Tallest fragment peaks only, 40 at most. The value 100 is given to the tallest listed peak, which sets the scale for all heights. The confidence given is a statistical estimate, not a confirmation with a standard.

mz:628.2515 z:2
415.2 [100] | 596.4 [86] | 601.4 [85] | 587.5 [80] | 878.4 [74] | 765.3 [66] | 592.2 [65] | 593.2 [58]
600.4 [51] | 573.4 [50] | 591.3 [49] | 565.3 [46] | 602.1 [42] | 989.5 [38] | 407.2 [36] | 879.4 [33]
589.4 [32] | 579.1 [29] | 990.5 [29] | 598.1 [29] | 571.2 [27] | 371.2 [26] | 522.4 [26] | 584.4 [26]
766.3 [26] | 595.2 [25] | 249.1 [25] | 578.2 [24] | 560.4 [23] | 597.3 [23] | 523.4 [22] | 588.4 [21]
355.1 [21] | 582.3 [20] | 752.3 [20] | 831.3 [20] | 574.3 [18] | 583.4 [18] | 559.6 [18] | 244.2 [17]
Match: M(ox)TELY(ph)DYPK, 85% or M(ox)TELYDY(ph)PK, 15%
Too few site-determining ions to place the modification firmly.
PTMs: oxidation on M1 and phosphorylation on Y5; Formula: C53H79N10O21PS; Calculated monoisotopic mass: 1254.4880 Da; Precursor mass error: +0.4 ppm; Share of listed intensity explained: 21%; Cleavages seen: 6 of 8; Observed mass: 1254.488 Da
Fragment annotation under the best match: 244.2 = y_2, 249.1 = b_2, 407.2 = y_3, 522.4 = y_4, 765.3 = y_5, 766.3 = y_5 M+1, 831.3 = b_6-H2O, 878.4 = y_6, 879.4 = y_6 M+1

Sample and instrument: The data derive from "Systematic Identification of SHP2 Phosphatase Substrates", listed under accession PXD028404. Material from Homo sapiens was analysed. The sample: strain: HEK293 SHP2 knockout; material: cells; genotype: SHP2 C459S/D425A substrate-trapping mutant; treatment: EGF; extract: global, PT66 phosphotyrosine antibody and PolyMAC enrichment. Peptides were produced with trypsin as the protease. Measured on LTQ Orbitrap Velos (CID). Expect fragment mass errors of up to 0.5 m/z.